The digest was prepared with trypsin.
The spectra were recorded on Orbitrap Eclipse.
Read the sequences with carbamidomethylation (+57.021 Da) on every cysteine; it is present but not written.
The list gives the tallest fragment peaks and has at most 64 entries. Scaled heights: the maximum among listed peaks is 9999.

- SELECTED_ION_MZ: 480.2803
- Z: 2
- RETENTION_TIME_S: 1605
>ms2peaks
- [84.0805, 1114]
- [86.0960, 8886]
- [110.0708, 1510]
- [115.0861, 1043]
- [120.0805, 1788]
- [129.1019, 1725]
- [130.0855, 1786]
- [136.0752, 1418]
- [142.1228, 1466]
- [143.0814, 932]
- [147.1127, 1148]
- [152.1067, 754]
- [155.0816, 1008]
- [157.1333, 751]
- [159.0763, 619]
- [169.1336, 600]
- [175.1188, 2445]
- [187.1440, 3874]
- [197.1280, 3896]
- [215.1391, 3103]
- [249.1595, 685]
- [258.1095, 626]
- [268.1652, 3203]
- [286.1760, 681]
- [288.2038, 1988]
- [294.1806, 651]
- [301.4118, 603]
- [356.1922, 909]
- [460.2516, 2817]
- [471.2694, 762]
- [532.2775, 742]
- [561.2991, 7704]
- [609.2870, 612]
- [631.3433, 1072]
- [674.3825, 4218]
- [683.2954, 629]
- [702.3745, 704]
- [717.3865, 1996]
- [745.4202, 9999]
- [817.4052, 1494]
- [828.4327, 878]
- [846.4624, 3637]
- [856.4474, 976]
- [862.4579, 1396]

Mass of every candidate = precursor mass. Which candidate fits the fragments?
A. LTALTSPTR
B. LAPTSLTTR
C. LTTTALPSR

A
Ion types: b and y; matched: 8 for A, 2 for B and 4 for C.

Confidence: near certain, 99%
Fragment matches: y(7) 745.42, L/I immonium 86.10, y(5) 561.30, y(6) 674.38, b(2)-H2O 197.13, a(2) 187.14, y(8) 846.46, b(3)-H2O 268.17, b(2) 215.14, y(4) 460.25, y(1) 175.12, y(3)-NH3 356.19, precursor-H2O(2+) 471.27, b(3) 286.18